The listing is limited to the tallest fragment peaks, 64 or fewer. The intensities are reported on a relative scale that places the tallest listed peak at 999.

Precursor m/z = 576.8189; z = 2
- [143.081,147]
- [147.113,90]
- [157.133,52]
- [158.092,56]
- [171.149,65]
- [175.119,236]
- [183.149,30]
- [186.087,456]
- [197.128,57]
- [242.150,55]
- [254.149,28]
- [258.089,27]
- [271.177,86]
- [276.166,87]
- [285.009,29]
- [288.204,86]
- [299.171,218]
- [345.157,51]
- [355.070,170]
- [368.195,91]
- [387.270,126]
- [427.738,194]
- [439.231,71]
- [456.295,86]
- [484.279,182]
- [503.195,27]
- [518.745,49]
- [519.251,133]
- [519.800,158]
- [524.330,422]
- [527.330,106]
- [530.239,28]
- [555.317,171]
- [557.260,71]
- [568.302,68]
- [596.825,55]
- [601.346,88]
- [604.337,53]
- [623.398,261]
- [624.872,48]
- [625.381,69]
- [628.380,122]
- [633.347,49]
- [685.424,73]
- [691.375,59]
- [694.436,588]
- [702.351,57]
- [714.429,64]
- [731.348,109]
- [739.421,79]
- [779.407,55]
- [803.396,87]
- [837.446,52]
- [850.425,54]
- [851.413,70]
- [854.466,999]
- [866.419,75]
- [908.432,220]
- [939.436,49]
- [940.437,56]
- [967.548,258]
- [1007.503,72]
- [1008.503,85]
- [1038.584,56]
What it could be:
1. [+43.0058]-AALC[+57.0215]AVHVIR (very high, 99%)
Intensity explained: 57% | Bonds covered: 9 of 9 | Protein: AP-1 complex subunit gamma-1 (AP1G1, O43747) | Location: 157-166 | Protein's organism: Homo sapiens | Order not shown by the fragments: none
Fragment matches: {"a2": 158.092, "y1": 175.119, "b2": 186.087, "a3": 271.177, "y2": 288.204, "b3": 299.171, "int. ALC[+57.0215]": 345.157, "y3": 387.270, "y7^2": 427.738, "y8^2": 484.279, "y9^2": 519.800, "y4": 524.330, "b5": 530.239, "prec-NH3^2": 568.302, "y5": 623.398, "y6": 694.436, "y7-NH3": 837.446, "y7": 854.466, "y8": 967.548, "y9": 1038.584}

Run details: Sample source (organism): Homo sapiens. Digestion was done with trypsin. Ions fragmented via HCD.